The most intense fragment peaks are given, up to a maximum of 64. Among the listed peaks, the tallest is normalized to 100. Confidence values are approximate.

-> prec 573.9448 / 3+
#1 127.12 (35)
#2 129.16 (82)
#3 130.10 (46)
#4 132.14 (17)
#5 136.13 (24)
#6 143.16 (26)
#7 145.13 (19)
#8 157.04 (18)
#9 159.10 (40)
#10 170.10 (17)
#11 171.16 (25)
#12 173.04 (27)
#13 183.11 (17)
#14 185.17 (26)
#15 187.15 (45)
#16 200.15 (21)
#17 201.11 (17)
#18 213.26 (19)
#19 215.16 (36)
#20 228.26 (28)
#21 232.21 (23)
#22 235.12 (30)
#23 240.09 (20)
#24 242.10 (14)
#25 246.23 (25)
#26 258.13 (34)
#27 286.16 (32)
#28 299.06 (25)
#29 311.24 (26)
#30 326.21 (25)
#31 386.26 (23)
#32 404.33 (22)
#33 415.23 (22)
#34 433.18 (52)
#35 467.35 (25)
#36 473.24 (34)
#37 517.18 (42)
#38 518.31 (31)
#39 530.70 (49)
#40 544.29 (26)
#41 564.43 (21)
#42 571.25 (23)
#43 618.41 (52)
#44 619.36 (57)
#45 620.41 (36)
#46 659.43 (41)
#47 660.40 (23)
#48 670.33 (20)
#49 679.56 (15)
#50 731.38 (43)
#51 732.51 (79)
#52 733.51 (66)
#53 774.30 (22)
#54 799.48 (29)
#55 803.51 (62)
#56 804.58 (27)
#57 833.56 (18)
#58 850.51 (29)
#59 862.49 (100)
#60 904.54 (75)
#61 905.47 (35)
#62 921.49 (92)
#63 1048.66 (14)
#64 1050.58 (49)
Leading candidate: RNWNVEFDDAGAIGR
Match confidence: 99%
Close rivals: none in contention
Modifications: none | Precursor mass error: +0.1 ppm | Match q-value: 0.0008 | Protein match: Glycine--tRNA ligase (glyS, A0R0R9) | Species: Mycolicibacterium smegmatis | Precursor neutral mass: 1718.813 Da | Order taken from the database: R1-N2, W3-N4, G11-I13, G14-R15
Marked peaks: 129.16: a1; 136.13: b2++; 159.10: immonium W; 232.21: y2; 286.16: b4++; 473.24: y5; 544.29: y6; 571.25: b4; 659.43: y7; 670.33: b5; 679.56: b12-H2O++; 774.30: y8; 799.48: b6; 921.49: y9; 1050.58: y10

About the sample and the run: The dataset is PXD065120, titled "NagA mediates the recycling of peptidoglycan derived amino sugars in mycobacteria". Material from Mycolicibacterium smegmatis was analysed. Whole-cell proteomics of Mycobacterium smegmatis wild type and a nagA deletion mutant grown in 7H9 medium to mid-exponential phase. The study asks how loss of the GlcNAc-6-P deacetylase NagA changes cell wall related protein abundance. Conditions of this sample: material: whole cells; medium: Middlebrook 7H9; time: mid-exponential phase (OD600 0.8); genotype: wild type. Peptides were generated by digestion with trypsin. The instrument in this experiment was Orbitrap Fusion. Fragment masses are of low resolution, good to about 0.5 m/z.